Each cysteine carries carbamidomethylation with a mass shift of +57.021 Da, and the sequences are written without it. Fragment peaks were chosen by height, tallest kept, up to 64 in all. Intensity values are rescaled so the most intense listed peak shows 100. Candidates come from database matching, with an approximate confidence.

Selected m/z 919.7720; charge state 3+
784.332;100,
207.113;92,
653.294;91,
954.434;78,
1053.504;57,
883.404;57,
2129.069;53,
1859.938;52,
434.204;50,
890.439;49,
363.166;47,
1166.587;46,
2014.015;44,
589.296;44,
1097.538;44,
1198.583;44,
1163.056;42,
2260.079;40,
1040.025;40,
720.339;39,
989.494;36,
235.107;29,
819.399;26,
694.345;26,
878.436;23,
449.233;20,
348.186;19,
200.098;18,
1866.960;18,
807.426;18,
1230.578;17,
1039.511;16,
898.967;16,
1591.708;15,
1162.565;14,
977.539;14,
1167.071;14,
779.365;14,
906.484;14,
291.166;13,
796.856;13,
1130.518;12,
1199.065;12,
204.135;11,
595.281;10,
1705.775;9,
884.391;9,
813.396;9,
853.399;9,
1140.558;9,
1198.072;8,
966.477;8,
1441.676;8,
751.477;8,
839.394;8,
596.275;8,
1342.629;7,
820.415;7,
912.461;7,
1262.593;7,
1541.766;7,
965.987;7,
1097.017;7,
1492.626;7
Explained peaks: y2 +GK = 204.135 | y3 +S = 291.166 | y4 +G = 348.186 | y5 +T = 449.233 | y6 +M[+15.9949] = 596.275 | y7 +G = 653.294 | y8 +M = 784.332 | y9 +V = 883.404 | y10 +A = 954.434 | y11 +V = 1053.504 | y12 +I = 1166.587 | y18 = 1859.938 | y19^2 +A = 965.987 | y20^2 +F = 1039.511 | y21^2 +D = 1097.017 | y22^2 +M = 1162.565 | y23^2 +A = 1198.072 | b2 +SF = 235.107 | b3 +Q = 363.166 | b4 +A = 434.204 | b13 = 1492.626 | b14 +V = 1591.708 | y7-CH4SO = 589.296 | y9-CH4SO = 819.399 | y10-CH4SO = 890.439 | y19-CH4SO = 1866.960 | y21-CH4SO = 2129.069 | b11-H2O = 1230.578 | a2 = 207.113 | internal-PRPED = 595.281 | internal-PRPEDV = 694.345
Putative peptide: SFQAMDFAPRPEDVIVAVMGM[+15.9949]TGSGK
Chance of being right: 98%
Mods: oxidation on M21 | Calculated monoisotopic mass: 2756.2972 Da | Error: -1.1 ppm | Explained intensity: 64% | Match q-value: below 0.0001 | From protein: G domain-containing protein (SMACR_06945, A0A8S8ZGE2)

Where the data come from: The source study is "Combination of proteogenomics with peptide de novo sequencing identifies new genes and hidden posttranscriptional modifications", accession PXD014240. Biological source: Sordaria macrospora. Sample details: strain: R19027 (wild type); genotype: wild type; genome: PRJNA391581; material: mycelium; time: 7 days; medium: BMM liquid medium; method: trypsin digestion, pH 8. Protease for the digest: trypsin.